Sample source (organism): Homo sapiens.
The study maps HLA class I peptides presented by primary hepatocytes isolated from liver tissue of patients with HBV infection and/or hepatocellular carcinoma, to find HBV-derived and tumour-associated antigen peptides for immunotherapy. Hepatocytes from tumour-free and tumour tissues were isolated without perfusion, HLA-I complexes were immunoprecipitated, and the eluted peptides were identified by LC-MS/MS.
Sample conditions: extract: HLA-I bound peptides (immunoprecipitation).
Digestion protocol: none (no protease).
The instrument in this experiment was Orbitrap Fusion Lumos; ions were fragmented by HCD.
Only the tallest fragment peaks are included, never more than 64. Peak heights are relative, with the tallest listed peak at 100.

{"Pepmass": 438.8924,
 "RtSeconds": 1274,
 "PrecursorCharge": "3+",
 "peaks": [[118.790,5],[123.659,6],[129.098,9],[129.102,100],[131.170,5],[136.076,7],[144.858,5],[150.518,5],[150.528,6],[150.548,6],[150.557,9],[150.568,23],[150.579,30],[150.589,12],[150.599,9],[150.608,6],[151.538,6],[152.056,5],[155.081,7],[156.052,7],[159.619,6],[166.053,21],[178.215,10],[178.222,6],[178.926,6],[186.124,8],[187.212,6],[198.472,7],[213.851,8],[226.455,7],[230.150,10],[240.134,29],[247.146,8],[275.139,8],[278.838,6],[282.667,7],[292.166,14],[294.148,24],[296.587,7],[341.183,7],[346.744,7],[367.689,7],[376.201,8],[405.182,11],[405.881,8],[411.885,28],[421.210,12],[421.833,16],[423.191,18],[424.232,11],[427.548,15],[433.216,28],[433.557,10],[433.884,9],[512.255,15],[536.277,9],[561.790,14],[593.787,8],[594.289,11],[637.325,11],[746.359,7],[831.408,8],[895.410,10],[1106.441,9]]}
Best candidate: KYKEETIEKM[Oxidation]
Chance of being right: 0.99
Modified residues: oxidation on M10; Chemical formula: C57H95N13O20S; Bond coverage: 8 of 9; Protein: Large ribosomal subunit protein uL24 (RPL26, P61254); Position in protein: 134-143; Organism: Homo sapiens; Precursor neutral mass: 1313.655 Da; Residues the ladder does not order: none
Fragment matches:
- 136.076: Imm-Y
- 166.053: y1
- 230.150: y2-CH4SO
- 275.139: b2-NH3
- 292.166: b2
- 294.148: y2
- 405.182: y3-H2O
- 421.210: YKE internal
- 423.191: y3
- 433.216: p-NH3^3
- 512.255: y8^2
- 536.277: y4
- 561.790: y9-CH4SO^2
- 593.787: y9^2
- 594.289: y9^2 M+1
- 637.325: y5
- 831.408: y7-CH4SO
- 895.410: y7